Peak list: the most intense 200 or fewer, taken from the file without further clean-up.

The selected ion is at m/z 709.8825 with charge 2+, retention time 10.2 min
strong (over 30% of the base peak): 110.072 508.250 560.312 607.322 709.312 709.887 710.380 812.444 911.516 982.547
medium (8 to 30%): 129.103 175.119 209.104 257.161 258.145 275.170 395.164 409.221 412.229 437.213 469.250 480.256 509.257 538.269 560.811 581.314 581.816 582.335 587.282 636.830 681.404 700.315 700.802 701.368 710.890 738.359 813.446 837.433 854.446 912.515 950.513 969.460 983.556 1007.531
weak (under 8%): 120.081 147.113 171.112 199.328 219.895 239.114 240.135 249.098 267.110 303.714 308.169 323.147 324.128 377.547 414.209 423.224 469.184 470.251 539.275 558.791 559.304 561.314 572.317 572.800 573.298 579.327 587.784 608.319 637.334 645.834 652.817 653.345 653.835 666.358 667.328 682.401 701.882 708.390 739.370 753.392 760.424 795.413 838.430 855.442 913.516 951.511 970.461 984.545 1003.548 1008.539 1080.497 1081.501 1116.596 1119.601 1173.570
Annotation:
* 147.11 = y1
* 275.17 = y2
* 412.23 = y3
* 469.25 = y4
* 582.34 = y5
* 681.40 = y6
* 812.44 = y7
* 911.52 = y8
* 982.55 = y9
* 1119.60 = y10
* 560.31 = y10(2+)
* 653.35 = y12(2+)
* 171.11 = b2
* 437.21 = b4
* 508.25 = b5
* 607.32 = b6
* 738.36 = b7
* 837.43 = b8
* 950.51 = b9
* 1007.53 = b10
* 572.80 = b11(2+)
* 636.83 = b12(2+)
* 129.10 = y1-H2O
* 257.16 = y2-H2O
* 258.15 = y2-NH3
* 795.41 = y7-NH3
* 409.22 = a4
* 480.26 = a5
* 579.33 = a6
* 701.37 = precursor-NH3(2+)
* 209.10 = int. HA
* 239.11 = int. EH-CO
* 249.10 = int. EH-H2O
* 267.11 = int. EH
* 308.17 = int. HAV
* 323.15 = int. GHQ
* 324.13 = int. GEH
* 395.16 = int. GEHA
* 110.07 = imm(H)
* 470.25 = y4 M+1
* 509.26 = b5 M+1
* 560.81 = y10(2+) M+1
* 561.31 = y10(2+) M+2
* 573.30 = b11(2+) M+1
* 637.33 = b12(2+) M+1
* 682.40 = y6 M+1
* 813.45 = y7 M+1
* 838.43 = b8 M+1
* 912.52 = y8 M+1
* 913.52 = y8 M+2
* 951.51 = b9 M+1
* 983.56 = y9 M+1
* 1008.54 = b10 M+1
Top candidate: IGEHAVMVIGHQK
Match confidence: 0.99
Mods: none; Calculated mass: 1417.7500 Da; Mass error: +0.3 ppm; Share of listed intensity explained: 59%; Bonds covered: 12 of 12; Observed mass: 1417.750 Da; Residues the ladder does not order: none

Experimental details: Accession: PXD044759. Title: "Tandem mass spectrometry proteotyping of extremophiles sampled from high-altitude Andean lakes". The sample was digested using trypsin. The experiment used Q Exactive HF as its mass spectrometer.